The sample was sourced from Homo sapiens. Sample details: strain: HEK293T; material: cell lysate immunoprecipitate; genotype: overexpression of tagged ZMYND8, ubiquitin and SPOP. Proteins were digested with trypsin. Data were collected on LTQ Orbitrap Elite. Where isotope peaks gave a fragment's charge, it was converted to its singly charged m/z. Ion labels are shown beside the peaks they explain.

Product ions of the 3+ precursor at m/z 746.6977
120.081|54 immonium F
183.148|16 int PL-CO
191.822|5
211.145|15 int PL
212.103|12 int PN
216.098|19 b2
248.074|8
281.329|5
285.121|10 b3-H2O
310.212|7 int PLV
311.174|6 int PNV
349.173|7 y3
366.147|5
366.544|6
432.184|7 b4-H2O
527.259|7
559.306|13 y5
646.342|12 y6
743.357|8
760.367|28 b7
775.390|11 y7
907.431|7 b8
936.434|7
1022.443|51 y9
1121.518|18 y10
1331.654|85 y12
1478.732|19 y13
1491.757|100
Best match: SQSFPNVFPLVSC(cam)ESPLSDK
Certainty: 90%
Modifications: carbamidomethylation on C13
Formula: C99H152N24O33S
Precursor error: +1.7 ppm
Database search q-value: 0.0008
Measured neutral mass: 2237.071 Da